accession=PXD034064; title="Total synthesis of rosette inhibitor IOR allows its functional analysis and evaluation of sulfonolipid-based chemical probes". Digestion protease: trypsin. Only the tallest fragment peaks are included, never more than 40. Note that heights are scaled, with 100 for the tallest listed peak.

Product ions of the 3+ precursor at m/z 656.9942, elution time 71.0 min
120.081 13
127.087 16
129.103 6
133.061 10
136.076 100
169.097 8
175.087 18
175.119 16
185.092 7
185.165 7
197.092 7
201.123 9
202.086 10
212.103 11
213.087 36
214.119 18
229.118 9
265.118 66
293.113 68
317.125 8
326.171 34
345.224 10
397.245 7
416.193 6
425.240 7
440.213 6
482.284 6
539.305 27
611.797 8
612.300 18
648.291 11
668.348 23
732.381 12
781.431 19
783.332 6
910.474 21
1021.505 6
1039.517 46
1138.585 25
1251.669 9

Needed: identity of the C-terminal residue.
Arginine (R)

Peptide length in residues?
It contains 17 residues.

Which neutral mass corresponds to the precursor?
The m/z less the proton mass (1.00728), all multiplied by 3, is 1967.961 Da.

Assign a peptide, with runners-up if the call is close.
* YEVNPDLVEEIEGHGLR | 0.99

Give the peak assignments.
imm Y at 136.076 | b2+ at 293.113 | a2+ at 265.118 | y9+ at 1039.517 | int(PD) at 213.087 | int(PDL) at 326.171 | y5+ at 539.305 | y10+ at 1138.585 | y6+ at 668.348 | y8+ at 910.474 | y7+ at 781.431 | int(VN) at 214.119 | y1+ at 175.119 | y13++ at 732.381 | int(NP) at 212.103 | y3+ at 345.224 | int(EV) at 229.118 | y11+ at 1251.669 | int(EV-CO) at 201.123 | int(PD-CO) at 185.092 | int(PDLV) at 425.240 | int(EVNP) at 440.213 | y9-H2O+ at 1021.505 | y4+ at 482.284

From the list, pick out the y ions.
y1, y3, y4, y5, y6, y7, y8, y9, y10, y11 and y13.